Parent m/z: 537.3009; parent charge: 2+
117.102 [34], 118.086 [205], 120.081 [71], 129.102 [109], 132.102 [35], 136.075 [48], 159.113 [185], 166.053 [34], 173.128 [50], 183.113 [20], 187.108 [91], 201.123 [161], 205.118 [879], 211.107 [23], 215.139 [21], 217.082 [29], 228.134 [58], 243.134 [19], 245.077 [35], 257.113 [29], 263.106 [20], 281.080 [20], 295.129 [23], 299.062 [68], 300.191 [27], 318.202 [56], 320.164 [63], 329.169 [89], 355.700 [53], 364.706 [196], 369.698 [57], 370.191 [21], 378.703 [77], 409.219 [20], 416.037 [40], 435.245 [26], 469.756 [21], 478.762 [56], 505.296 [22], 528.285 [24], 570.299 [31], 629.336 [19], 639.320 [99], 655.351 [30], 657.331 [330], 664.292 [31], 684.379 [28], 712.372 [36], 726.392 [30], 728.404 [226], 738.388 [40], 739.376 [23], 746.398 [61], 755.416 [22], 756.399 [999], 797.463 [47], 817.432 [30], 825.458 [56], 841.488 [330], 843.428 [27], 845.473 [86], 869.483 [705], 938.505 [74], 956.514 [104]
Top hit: TPRTNSVISV
Certainty: fairly high
Modifications: none | Explained intensity: 75% | Cleavages seen: 5 of 9 | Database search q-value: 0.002 | Observed mass: 1072.587 Da | Order not shown by the fragments: T1-N5
Identified fragments: 118.086 = y1, 173.128 = int. IS-CO, 183.113 = int. IS-H2O, 187.108 = y2-H2O, 201.123 = int. IS, 205.118 = y2, 300.191 = y3-H2O, 318.202 = y3, 320.164 = b6-H2O^2+, 329.169 = b6^2+, 369.698 = b7-H2O^2+, 370.191 = b7-NH3^2+, 378.703 = b7^2+, 435.245 = b8^2+, 469.756 = b9-H2O^2+, 478.762 = b9^2+, 570.299 = b5, 629.336 = a6, 639.320 = b6-H2O, 655.351 = int. PRTNSV, 657.331 = b6, 728.404 = a7, 738.388 = b7-H2O, 739.376 = b7-NH3, 756.399 = b7, 841.488 = a8, 869.483 = b8, 938.505 = b9-H2O, 956.514 = b9

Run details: The sample was sourced from Homo sapiens. The study tests how the acetonitrile concentration used to elute MHC class I ligands from C18 cartridges changes which ligands are recovered, including modified peptides and allele-specific ligands. Immunoprecipitated MHC eluates from one cell line lysate were split and eluted with 5%, 20%, 35%, 50% acetonitrile or a sequential mix. The data also support a new MHC class I ligand prediction algorithm. Recorded for this sample: strain: LP-1; material: cell line MHC class I immunopeptides; extract: 50% acetonitrile C18 elution. The workflow contained no protease digestion step. Instrument: Q Exactive, HCD.